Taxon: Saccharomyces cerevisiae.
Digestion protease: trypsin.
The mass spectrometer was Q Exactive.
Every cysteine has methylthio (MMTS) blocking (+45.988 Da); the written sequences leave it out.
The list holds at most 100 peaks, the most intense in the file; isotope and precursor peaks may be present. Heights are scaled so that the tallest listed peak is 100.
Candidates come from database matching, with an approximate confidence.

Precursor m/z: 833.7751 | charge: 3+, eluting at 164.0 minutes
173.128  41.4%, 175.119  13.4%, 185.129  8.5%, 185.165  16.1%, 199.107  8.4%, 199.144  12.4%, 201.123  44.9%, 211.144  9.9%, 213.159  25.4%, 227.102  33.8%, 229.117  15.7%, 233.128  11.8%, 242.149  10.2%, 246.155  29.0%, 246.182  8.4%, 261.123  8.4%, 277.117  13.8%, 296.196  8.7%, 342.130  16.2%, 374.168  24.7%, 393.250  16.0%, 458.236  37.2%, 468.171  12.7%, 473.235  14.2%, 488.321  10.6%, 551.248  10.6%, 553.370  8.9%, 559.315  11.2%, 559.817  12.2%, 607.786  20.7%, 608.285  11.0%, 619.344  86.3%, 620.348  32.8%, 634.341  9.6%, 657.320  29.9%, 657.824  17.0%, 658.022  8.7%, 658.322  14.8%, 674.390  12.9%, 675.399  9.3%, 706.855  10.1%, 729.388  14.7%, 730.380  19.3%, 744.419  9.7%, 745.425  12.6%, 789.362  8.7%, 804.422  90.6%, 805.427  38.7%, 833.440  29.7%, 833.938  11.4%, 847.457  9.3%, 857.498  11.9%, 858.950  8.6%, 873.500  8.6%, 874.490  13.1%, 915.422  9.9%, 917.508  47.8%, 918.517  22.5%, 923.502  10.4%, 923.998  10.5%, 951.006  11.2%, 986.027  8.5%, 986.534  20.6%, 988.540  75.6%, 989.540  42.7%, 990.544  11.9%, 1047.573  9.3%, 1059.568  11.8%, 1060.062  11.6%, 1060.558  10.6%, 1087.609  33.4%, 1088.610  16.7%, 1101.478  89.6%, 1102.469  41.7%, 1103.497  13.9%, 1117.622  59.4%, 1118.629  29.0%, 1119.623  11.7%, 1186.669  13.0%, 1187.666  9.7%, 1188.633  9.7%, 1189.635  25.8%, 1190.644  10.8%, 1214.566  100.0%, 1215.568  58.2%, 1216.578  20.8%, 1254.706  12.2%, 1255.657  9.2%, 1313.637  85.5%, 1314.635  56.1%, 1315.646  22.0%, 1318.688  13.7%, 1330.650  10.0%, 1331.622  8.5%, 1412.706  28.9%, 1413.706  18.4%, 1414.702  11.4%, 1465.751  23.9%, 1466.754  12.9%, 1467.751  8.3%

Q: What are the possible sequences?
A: DIASYLHDADIVVVAIGQPEFVK
How sure: 99%

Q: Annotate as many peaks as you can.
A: 185.13 -> internal IA, 185.17 -> internal IV-CO, 199.11 -> internal PE-CO, 199.14 -> internal VV, 201.12 -> a2, 213.16 -> internal IV, 227.10 -> internal PE, 229.12 -> b2, 242.15 -> internal AIG, 246.18 -> y2, 277.12 -> internal EF, 374.17 -> internal PEF, 393.25 -> y3, 473.24 -> internal PEFV, 551.25 -> b10++, 607.79 -> b11++, 608.29 -> b11++ iso1, 619.34 -> y5, 620.35 -> y5 iso1, 657.32 -> b12++, 657.82 -> b12++ iso1, 658.32 -> b12++ iso2, 706.86 -> b13++, 729.39 -> y6-H2O, 730.38 -> y6-NH3, 804.42 -> y7, 805.43 -> y7 iso1, 915.42 -> b8, 917.51 -> y8, 918.52 -> y8 iso1, 988.54 -> y9, 989.54 -> y9 iso1, 990.54 -> y9 iso2, 1087.61 -> y10, 1088.61 -> y10 iso1, 1101.48 -> b10, 1186.67 -> y11, 1187.67 -> y11 iso1, 1214.57 -> b11, 1215.57 -> b11 iso1, 1216.58 -> b11 iso2, 1313.64 -> b12, 1314.64 -> b12 iso1, 1315.65 -> b12 iso2, 1412.71 -> b13, 1413.71 -> b13 iso1, 1414.70 -> b13 iso2

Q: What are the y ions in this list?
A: y2, y3, y5, y7, y8, y9, y10 and y11.

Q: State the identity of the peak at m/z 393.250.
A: Assignment for m/z 393.250: y3, i.e. the last 3 residues (FVK), charge 1+.

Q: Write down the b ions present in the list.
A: b2, b8, b10, b11, b12 and b13.

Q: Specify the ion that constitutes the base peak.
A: Assignment for m/z 1214.566: b11, i.e. the first 11 residues (DIASYLHDADI), charge 1+.